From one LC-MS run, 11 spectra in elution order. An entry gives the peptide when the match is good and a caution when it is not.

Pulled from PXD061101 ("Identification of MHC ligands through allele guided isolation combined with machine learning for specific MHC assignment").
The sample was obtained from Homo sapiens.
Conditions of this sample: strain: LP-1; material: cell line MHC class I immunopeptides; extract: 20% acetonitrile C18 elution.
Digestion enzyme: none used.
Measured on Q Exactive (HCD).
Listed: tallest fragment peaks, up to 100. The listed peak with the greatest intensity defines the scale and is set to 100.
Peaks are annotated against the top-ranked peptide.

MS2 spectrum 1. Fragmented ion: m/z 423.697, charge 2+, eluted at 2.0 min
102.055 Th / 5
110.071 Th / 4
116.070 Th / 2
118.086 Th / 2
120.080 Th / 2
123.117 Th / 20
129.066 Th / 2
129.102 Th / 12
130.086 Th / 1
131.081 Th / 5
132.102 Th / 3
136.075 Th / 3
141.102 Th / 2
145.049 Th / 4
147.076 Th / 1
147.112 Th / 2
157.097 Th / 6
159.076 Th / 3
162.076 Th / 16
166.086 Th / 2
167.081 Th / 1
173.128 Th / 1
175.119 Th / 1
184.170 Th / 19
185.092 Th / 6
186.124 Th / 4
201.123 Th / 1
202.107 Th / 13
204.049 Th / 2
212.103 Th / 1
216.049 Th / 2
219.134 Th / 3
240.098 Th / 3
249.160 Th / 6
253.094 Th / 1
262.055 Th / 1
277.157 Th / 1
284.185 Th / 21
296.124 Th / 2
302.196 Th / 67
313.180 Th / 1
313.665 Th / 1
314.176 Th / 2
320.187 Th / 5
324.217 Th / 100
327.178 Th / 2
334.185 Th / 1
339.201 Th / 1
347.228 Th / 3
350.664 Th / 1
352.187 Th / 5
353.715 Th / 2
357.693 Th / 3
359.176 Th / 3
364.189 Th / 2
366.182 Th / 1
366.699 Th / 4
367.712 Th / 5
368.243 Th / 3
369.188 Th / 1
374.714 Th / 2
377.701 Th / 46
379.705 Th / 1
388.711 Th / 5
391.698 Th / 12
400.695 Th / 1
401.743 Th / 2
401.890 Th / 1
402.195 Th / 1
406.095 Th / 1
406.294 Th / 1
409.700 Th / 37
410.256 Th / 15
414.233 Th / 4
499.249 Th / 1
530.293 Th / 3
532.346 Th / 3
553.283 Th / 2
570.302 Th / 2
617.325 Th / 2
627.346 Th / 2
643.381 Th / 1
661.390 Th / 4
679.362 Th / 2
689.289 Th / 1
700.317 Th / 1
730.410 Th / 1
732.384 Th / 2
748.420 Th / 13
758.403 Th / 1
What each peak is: no ion series assigned
Hits: none found
Precursor neutral mass: 845.379 Da

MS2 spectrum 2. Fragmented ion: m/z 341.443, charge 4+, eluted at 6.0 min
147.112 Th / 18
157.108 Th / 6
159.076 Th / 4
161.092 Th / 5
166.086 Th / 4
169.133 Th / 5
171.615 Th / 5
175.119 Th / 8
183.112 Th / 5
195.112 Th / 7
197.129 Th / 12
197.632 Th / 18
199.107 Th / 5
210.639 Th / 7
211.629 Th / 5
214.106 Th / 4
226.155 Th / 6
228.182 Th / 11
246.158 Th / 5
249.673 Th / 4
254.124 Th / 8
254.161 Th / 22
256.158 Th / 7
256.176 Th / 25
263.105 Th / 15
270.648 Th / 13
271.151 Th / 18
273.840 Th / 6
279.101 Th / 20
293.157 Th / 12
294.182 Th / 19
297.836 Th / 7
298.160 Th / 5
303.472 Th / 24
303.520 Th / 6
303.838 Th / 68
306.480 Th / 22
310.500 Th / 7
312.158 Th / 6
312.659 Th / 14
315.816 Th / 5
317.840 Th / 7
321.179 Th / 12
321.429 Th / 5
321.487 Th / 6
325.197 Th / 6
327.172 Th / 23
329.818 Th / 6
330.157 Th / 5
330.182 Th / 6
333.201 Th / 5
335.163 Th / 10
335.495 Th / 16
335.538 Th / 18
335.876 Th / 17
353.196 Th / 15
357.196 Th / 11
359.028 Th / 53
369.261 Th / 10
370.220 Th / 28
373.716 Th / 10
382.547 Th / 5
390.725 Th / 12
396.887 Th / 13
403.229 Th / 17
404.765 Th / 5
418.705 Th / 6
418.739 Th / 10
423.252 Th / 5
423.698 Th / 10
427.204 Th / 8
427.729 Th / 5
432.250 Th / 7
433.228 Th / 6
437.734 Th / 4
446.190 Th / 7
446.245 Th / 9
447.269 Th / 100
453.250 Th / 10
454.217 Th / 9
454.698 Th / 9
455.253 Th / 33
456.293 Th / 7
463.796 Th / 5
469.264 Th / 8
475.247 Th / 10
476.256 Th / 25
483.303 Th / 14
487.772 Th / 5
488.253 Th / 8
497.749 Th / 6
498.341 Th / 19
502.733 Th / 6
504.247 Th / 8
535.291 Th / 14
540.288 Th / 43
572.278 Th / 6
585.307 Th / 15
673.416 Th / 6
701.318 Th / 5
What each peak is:
y_1 +K 147.11
y_2 +F 294.18
y_7++ 433.23
y_8++ +E 497.75
b_2 +RV 256.18
b_3 +L 369.26
b_9++ 535.29
b_9+++ 357.20
b_8-NH3++ 469.26
a_2 228.18
Hits:
1. RVLEKRGDDFK, moderate
Precursor neutral mass: 1361.743 Da

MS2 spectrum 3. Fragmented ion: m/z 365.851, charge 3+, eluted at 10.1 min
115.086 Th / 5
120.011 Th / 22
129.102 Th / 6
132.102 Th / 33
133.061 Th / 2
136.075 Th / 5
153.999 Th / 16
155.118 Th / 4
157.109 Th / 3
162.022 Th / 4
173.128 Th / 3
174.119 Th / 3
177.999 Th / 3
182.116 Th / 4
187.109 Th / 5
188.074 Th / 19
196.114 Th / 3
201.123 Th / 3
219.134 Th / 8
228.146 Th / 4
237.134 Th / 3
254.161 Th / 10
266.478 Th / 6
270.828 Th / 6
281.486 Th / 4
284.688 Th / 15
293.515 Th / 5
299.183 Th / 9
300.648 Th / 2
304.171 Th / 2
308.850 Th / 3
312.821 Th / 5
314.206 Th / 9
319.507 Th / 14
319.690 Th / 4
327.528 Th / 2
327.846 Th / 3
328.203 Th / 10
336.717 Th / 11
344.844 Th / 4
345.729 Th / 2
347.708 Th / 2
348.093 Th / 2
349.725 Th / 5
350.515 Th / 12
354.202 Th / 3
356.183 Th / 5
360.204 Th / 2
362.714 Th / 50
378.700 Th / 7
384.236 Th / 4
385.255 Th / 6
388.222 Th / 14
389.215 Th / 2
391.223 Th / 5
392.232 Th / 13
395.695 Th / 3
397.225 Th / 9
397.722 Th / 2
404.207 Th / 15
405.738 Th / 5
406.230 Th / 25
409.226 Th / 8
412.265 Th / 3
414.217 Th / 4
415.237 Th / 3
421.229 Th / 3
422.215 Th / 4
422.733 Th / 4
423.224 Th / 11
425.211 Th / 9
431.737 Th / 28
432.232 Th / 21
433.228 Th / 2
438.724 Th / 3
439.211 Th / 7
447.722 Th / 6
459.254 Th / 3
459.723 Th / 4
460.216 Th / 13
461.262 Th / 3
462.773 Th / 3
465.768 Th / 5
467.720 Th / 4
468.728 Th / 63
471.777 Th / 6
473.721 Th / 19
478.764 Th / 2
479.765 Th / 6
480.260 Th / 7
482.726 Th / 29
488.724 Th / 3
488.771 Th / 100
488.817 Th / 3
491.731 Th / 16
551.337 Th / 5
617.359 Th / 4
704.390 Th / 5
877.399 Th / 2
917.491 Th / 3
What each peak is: no ion series assigned
Hits: no reliable match
Precursor neutral mass: 1094.531 Da

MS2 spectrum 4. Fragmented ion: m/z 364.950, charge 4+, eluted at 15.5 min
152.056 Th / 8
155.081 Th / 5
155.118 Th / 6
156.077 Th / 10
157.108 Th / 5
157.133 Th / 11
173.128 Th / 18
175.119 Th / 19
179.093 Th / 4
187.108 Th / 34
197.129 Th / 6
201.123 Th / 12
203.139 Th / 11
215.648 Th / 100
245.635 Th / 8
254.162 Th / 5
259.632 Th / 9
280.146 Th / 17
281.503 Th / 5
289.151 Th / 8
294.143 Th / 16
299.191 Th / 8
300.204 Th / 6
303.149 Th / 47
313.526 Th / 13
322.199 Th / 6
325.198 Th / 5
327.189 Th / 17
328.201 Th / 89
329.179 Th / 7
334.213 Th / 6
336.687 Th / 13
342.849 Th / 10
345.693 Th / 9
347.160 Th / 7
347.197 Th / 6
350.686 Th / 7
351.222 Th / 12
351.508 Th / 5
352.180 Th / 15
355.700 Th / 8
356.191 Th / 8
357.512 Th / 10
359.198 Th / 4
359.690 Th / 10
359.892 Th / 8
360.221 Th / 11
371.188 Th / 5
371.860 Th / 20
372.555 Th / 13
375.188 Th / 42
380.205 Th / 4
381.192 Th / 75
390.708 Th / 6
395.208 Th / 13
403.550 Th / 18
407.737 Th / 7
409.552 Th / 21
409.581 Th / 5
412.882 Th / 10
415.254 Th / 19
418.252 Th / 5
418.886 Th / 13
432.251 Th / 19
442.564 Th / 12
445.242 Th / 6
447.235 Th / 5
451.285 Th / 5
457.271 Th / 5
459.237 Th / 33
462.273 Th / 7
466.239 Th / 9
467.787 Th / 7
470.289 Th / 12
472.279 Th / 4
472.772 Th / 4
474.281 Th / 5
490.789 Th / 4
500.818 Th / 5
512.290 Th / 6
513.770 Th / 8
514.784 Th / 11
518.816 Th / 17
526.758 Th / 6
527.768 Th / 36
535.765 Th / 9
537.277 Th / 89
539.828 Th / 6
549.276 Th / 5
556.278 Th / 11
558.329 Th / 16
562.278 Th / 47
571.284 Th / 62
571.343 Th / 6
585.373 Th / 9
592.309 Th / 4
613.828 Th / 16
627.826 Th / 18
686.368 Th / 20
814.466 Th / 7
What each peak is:
y_2 +AL 203.14
b_3 +APR 325.20
b_5 +PD 537.28
b_7++ +SR 390.71
b_8++ +H 459.24
b_9++ +H 527.77
b_9+++ 352.18
b_10++ +S 571.28
b_10+++ 381.19
b_11++ +L 627.83
b_11+++ 418.89
b_12+++ +A 442.56
b_10-H2O++ 562.28
internal PRPD 466.24
Hits:
1. APRPDSRHHSLAL, strong
PTMs: none | Monoisotopic mass: 1455.7695 Da | Share of listed intensity explained: 29% | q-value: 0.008 | From protein: tRNA-splicing endonuclease subunit Sen34 (TSEN34, Q9BSV6) | Precursor neutral mass: 1455.771 Da

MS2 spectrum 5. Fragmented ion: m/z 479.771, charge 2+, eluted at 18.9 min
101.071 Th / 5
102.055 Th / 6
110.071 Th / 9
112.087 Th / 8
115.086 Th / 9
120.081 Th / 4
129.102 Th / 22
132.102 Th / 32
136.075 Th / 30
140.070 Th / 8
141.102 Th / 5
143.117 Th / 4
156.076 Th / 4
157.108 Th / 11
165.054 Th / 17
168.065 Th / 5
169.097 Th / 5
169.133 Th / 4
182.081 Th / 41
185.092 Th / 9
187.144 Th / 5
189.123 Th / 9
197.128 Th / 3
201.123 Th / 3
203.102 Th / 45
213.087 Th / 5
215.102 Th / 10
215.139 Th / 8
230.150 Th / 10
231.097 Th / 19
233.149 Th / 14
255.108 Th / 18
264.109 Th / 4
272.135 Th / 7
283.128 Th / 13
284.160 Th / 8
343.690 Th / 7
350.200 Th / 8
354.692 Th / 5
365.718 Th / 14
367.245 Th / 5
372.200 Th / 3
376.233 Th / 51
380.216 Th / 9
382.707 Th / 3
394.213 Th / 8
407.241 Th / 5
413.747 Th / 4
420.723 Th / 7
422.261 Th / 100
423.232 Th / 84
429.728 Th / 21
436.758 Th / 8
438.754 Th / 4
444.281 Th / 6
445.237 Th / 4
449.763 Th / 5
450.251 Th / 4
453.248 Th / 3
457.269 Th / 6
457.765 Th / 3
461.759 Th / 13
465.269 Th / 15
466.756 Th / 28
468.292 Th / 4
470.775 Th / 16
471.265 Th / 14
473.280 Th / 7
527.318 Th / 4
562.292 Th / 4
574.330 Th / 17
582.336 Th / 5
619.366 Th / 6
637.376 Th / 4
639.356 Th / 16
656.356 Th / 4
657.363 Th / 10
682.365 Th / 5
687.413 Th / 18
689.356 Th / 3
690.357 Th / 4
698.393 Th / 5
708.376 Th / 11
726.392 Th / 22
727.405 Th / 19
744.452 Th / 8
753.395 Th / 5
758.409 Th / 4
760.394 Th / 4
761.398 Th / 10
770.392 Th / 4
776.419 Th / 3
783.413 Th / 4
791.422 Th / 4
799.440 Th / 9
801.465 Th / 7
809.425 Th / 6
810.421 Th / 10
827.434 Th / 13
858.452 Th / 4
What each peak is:
y_1 +L 132.10
y_2 +T 233.15
b_3 +RPI 367.25
b_4 +T 468.29
b_5 +N 582.34
b_6 +G 639.36
b_7 +S 726.39
b_8 +T 827.43
y_2-H2O 215.14
b_7-H2O 708.38
b_7-H2O++ 354.69
b_8-H2O 809.43
a_7 698.39
a_8 799.44
imm R-NH3 112.09
Hits:
1. RPITNGSTL, strong
PTMs: none | Monoisotopic mass: 957.5243 Da | Share of listed intensity explained: 14% | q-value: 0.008 | From protein: Bromodomain and WD repeat-containing protein 1 (BRWD1, Q9NSI6) | Precursor neutral mass: 957.527 Da

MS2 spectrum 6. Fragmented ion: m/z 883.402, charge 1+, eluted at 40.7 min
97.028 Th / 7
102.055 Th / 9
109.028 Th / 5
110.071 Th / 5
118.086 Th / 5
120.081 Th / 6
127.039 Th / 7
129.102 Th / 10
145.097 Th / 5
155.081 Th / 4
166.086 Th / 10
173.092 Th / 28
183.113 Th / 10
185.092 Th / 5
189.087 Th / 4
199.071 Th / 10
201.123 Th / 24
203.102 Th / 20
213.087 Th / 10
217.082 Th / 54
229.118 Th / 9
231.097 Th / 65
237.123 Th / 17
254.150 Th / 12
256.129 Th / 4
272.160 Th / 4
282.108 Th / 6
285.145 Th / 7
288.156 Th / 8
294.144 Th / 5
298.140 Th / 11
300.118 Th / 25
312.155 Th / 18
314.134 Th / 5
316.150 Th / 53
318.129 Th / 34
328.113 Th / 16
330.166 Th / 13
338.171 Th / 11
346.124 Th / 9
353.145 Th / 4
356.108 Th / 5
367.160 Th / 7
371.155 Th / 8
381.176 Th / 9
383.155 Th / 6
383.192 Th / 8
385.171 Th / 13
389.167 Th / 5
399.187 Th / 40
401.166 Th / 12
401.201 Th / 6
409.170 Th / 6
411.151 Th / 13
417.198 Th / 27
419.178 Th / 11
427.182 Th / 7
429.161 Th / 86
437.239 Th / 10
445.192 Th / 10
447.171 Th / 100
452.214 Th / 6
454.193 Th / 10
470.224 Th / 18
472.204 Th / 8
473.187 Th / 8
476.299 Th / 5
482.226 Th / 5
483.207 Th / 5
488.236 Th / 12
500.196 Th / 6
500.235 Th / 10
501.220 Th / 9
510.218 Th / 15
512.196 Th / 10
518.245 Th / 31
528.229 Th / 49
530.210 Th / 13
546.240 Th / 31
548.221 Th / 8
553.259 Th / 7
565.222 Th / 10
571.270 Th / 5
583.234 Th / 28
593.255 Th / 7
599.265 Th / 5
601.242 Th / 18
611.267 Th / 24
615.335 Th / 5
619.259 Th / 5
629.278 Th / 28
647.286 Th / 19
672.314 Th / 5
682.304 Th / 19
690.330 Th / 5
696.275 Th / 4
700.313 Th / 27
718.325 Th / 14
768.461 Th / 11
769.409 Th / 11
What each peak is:
y_1 +F 166.09
y_2 +A 237.12
y_3 +T 338.17
y_4 +V 437.24
b_2 +TE 231.10
b_3 +S 318.13
b_4 +E 447.17
b_5 +V 546.24
b_6 +T 647.29
b_7 +A 718.33
b_4-H2O 429.16
b_5-H2O 528.23
b_6-H2O 629.28
b_7-H2O 700.31
a_2 203.10
a_4 419.18
a_5 518.25
a_7 690.33
internal VTA-H2O 254.15
internal VTA 272.16
internal SEV-H2O 298.14
internal EVT-H2O 312.16
internal SEV 316.15
internal ESE-H2O 328.11
internal EVT 330.17
internal ESE 346.12
internal EVTA 401.20
internal SEVT 417.20
internal ESEV 445.19
imm E 102.06
imm F 120.08
Hits:
1. TESEVTAF, strong
PTMs: none | Monoisotopic mass: 882.3971 Da | Share of listed intensity explained: 52% | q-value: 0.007 | From protein: Adenosine kinase (ADK, P55263) | Precursor neutral mass: 882.395 Da

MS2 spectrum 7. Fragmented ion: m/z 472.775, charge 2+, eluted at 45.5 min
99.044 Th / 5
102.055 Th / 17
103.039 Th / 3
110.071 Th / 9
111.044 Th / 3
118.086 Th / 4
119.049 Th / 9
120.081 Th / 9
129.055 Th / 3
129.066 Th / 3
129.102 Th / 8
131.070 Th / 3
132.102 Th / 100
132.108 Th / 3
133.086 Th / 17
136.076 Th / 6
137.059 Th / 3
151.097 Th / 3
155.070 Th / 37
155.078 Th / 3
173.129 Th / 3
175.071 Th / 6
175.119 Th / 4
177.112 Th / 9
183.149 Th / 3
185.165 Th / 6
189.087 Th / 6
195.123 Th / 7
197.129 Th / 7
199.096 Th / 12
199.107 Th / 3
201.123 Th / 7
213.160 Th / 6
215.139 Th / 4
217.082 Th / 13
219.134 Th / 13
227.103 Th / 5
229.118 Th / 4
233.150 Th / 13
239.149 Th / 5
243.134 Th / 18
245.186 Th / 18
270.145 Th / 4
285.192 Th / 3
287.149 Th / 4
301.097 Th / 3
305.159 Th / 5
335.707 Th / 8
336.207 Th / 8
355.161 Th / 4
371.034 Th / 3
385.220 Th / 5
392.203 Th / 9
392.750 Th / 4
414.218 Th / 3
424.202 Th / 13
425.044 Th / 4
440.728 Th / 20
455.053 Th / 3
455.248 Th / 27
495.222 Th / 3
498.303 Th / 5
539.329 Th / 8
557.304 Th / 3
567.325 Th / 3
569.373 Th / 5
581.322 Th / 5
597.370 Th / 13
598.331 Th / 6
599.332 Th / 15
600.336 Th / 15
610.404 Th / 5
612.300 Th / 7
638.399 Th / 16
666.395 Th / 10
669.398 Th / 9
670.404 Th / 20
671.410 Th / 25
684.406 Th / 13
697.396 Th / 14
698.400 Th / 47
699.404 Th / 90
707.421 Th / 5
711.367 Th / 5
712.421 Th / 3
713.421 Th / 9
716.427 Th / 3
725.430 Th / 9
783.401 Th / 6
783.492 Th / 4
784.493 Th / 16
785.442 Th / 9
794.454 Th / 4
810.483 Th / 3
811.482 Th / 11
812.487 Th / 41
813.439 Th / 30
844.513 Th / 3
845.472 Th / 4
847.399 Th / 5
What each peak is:
y_1 +L 132.10
y_6 716.43
y_7 +E 845.47
b_2 +VE 229.12
b_3 +R 385.22
b_4 +L 498.30
b_5 +V 597.37
b_6 +S 684.41
b_7 +E 813.44
y_2-H2O 243.13
y_6-NH3 699.40
b_6-H2O 666.40
a_2 201.12
a_5 569.37
imm E 102.06
Hits:
1. VERLVSEL, very strong
PTMs: none | Monoisotopic mass: 943.5338 Da | Share of listed intensity explained: 30% | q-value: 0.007 | From protein: Pre-mRNA 3'-end-processing factor FIP1 (FIP1L1, Q6UN15) | Precursor neutral mass: 943.535 Da

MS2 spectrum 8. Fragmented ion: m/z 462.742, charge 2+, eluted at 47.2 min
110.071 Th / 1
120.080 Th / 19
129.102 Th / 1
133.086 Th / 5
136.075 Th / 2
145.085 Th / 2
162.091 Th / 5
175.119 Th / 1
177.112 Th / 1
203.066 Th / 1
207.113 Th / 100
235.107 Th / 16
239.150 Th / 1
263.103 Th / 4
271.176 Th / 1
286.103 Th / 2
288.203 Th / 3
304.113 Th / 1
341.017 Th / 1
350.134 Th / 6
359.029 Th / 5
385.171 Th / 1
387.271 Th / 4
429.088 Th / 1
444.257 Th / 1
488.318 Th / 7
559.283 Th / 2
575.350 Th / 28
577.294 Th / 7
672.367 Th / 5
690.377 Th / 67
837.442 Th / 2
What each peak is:
y_2 +RL 288.20
y_3 +V 387.27
y_4 +T 488.32
y_5 +S 575.35
y_6 +D 690.38
y_7 +F 837.44
b_2 +SF 235.11
b_3 +D 350.13
y_2-NH3 271.18
y_6-H2O 672.37
a_2 207.11
internal DS 203.07
internal FD 263.10
internal DST-H2O 286.10
internal DST 304.11
internal STVR 444.26
imm F 120.08
Hits:
1. SFDSTVRL, very strong
PTMs: none | Monoisotopic mass: 923.4712 Da | Share of listed intensity explained: 88% | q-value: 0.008 | Precursor neutral mass: 923.469 Da

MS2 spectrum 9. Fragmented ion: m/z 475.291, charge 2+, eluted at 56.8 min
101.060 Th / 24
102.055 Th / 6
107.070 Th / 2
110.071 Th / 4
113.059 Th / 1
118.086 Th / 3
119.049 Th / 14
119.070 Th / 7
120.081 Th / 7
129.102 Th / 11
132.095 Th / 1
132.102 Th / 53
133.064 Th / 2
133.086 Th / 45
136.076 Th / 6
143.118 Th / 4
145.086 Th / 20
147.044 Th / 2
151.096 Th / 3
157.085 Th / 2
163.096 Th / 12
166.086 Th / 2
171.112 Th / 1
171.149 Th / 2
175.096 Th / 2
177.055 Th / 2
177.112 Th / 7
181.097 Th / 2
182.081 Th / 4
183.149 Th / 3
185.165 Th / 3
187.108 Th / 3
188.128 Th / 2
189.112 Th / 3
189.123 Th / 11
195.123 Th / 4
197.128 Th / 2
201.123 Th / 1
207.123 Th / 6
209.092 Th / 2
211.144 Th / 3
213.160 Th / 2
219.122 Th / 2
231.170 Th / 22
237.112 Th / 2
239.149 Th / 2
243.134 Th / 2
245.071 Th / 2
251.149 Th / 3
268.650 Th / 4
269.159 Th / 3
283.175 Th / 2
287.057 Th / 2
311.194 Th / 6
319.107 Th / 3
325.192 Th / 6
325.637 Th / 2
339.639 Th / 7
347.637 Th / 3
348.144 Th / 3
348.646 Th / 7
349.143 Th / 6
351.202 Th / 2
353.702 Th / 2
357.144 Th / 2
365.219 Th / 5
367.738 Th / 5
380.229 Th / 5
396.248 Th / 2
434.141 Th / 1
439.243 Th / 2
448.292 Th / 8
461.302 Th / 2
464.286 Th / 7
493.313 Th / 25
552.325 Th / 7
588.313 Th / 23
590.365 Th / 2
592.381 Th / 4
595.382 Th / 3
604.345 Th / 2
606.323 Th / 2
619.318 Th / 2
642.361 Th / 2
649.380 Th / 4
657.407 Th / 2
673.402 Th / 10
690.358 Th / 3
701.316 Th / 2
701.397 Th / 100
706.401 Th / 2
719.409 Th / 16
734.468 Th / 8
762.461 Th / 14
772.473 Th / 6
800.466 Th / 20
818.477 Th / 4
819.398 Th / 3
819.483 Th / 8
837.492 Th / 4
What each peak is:
y_1 +L 132.10
y_2 +V 231.17
b_5 606.32
b_6 +I 719.41
b_7 +V 818.48
y_2-H2O 213.16
b_5-H2O 588.31
b_6-H2O 701.40
b_6-H2O++ 351.20
b_7-H2O 800.47
imm F 120.08
Hits:
1. TQKTFIVL, very weak
2. LPGPKEPVL, very weak
Precursor neutral mass: 948.567 Da

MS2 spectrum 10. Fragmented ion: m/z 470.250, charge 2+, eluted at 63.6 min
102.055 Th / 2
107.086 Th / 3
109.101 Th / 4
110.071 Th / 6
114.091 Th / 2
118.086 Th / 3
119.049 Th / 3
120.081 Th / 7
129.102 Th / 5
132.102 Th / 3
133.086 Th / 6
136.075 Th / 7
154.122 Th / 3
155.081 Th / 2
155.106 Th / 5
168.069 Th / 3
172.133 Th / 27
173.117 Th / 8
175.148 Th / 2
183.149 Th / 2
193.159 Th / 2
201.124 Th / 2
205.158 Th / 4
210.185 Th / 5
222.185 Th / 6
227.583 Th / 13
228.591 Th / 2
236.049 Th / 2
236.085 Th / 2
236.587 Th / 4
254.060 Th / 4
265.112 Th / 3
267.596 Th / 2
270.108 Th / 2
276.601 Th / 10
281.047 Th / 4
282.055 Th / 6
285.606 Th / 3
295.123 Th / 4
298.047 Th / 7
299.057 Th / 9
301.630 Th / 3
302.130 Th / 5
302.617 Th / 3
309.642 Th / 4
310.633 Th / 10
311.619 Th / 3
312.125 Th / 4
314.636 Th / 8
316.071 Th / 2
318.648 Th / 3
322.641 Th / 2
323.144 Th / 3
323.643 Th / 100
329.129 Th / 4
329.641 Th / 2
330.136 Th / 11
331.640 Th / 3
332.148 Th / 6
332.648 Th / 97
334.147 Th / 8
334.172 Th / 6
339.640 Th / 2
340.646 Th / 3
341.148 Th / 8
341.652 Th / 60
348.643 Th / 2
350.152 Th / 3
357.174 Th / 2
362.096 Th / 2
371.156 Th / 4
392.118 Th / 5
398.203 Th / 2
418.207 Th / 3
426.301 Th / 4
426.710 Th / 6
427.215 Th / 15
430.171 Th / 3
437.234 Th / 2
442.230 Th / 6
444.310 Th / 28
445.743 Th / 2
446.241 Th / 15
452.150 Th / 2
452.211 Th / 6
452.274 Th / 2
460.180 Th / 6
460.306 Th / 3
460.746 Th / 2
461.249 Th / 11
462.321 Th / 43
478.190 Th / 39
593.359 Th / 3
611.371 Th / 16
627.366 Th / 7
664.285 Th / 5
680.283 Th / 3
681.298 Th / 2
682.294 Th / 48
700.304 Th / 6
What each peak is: no ion series assigned
Hits: unidentified
Precursor neutral mass: 938.485 Da

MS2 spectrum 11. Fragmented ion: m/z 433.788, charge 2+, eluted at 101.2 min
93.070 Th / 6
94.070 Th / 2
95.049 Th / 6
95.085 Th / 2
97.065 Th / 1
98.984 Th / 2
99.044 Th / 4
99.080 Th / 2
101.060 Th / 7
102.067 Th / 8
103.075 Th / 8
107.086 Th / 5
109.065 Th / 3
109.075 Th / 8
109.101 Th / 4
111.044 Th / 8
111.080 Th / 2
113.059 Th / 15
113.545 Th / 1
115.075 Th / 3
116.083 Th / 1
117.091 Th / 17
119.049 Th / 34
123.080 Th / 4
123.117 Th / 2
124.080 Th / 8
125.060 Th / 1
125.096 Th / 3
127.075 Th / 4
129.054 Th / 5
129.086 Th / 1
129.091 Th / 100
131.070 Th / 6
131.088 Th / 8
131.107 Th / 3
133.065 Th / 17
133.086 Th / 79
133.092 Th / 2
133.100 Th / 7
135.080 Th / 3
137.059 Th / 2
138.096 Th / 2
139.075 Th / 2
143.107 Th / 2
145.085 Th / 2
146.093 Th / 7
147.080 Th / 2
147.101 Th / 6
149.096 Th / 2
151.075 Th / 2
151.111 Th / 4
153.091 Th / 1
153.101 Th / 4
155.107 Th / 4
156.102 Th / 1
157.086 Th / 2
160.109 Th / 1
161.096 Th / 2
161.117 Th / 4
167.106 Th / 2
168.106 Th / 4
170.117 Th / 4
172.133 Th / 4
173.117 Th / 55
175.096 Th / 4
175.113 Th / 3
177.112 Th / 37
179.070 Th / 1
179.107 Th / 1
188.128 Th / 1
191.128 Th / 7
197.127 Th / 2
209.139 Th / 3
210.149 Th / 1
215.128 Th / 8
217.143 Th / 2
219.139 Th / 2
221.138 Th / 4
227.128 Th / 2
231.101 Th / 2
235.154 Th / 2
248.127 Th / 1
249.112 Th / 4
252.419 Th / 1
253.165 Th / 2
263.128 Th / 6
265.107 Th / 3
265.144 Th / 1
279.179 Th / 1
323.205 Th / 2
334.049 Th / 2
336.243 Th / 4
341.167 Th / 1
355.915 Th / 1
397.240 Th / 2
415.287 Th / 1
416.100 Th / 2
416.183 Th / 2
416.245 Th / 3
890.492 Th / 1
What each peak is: no ion series assigned
Hits: unassigned
Precursor neutral mass: 865.561 Da